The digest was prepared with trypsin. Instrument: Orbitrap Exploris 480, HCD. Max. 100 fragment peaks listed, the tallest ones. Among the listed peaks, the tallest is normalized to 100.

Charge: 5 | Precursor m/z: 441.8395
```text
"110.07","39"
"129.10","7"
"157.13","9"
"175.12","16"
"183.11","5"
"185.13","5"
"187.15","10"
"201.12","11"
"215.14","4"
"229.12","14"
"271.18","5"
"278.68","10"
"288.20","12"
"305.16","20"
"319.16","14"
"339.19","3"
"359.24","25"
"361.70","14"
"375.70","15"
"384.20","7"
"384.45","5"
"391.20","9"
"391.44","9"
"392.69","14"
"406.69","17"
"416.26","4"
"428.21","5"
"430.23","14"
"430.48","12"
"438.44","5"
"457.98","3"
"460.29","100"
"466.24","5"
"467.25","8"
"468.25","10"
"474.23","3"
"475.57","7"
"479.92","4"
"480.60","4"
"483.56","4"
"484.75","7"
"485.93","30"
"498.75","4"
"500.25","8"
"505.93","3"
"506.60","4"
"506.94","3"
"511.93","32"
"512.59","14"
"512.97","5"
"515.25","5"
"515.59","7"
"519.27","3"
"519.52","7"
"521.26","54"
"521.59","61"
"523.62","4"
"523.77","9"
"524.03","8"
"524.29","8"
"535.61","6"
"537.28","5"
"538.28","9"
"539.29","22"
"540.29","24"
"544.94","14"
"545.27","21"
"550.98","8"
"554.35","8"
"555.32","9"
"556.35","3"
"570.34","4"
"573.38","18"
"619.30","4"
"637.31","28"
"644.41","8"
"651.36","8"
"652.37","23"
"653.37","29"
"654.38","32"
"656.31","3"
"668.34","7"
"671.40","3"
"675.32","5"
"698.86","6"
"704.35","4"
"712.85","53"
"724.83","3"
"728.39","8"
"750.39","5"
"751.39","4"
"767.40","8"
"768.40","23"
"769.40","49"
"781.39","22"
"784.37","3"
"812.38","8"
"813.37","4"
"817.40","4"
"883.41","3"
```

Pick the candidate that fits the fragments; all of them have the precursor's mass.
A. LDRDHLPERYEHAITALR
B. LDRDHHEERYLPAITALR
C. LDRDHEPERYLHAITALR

A
Matched b and y ion counts: 20 for A, 14 for B and 17 for C.

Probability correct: 0.99
Fragment annotation: 110.07: imm H; 157.13: int. AI-CO; 175.12: y1; 185.13: int. AI; 187.15: int. IT-CO; 201.12: a2; 215.14: int. IT; 229.12: b2; 271.18: y2-NH3; 288.20: y2; 319.16: b5^2+; 359.24: y3; 375.70: b6^2+; 438.44: precursor-NH3^5+; 460.29: y4; 475.57: b11^3+; 485.93: y12^3+; 500.25: b4; 521.26: b12^3+; 521.59: b12^3+ iso1; 523.62: y13^3+; 544.94: b13^3+; 545.27: b13^3+ iso1; 556.35: y5-NH3; 573.38: y5; 619.30: b5-H2O; 637.31: b5; 644.41: y6; 712.85: b11^2+; 728.39: y12^2+; 750.39: b6; 781.39: b12^2+